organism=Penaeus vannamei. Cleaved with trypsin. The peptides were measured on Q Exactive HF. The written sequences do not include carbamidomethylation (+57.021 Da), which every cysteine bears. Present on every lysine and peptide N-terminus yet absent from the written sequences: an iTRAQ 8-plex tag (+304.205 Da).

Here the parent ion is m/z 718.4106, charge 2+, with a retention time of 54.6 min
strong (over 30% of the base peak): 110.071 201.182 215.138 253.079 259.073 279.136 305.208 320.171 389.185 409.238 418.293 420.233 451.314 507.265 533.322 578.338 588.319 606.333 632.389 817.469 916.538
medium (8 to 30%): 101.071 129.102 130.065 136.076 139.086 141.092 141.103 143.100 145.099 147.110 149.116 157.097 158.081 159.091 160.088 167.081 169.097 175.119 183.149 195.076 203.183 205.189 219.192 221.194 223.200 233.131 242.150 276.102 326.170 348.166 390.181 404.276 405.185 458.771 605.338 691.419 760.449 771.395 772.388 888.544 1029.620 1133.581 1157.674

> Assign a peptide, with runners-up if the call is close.
IDVQGVIQM[Oxidation]L [99%]

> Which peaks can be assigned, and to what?
101.071 is Q immonium, 215.138 is y2-CH4SO, 279.136 is y2, 389.185 is y3-H2O, 418.293 is b1, 533.322 is b2, 632.389 is b3, 760.449 is b4, 817.469 is b5, 888.544 is a6, 916.538 is b6, 1029.620 is b7, 1157.674 is b8

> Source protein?
Myosin regulatory light chain 2 (C7M84_013542, B7SNI3), residues 155 to 164.

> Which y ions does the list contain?
y2.

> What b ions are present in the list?
b1, b2, b3, b4, b5, b6, b7 and b8.